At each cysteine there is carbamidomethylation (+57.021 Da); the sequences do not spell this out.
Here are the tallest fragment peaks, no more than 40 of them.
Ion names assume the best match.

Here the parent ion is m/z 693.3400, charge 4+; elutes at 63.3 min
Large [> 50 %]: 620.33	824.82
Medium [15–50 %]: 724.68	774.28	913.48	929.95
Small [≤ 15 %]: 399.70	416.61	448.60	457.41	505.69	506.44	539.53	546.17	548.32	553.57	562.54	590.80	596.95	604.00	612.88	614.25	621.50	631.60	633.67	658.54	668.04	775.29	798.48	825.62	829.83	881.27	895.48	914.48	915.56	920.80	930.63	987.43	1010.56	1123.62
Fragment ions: 668.04 y11^2, 724.68 y12^2 +I, 774.28 y13^2 +V, 824.82 y14^2 +T, 881.27 y15^2 +I, 929.95 y16^2 +P, 620.33 y16^3, 798.48 b8, 399.70 b8^2, 913.48 b9 +D, 457.41 b9^2, 1010.56 b10 +P, 505.69 b10^2, 1123.62 b11 +I, 612.88 b12^2 +T, 614.25 y16-18^3, 914.48 b9 isotope
Suggested sequence: DGLHNM(ox)GGDPITVIDEIRDLLYIGK (fairly high)
Mods: oxidation on M6
Calculated monoisotopic mass: 2769.4007 Da
Mass error: -25.2 ppm
Explained intensity: 81%
Bonds covered: 7 of 24
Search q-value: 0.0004
Taxon: Homo sapiens
Observed mass: 2769.331 Da
Peptide ends: one end was not made by the enzyme
Order not fixed by the main ion series: D1-G8, D15-K25

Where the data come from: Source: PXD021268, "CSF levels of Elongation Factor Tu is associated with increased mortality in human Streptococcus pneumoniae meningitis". The biological material was derived from Homo sapiens. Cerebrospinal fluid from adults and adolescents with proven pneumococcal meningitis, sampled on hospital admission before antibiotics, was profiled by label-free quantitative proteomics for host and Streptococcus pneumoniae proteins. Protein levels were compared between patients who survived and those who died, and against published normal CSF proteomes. The sample: material: cerebrospinal fluid; clinical group: pneumococcal meningitis; time: hospital admission, before antibiotics. Cleavage enzyme: trypsin. Spectra were recorded on LTQ Orbitrap using CID fragmentation. Fragments were measured at unit resolution, so match them within 0.5 m/z.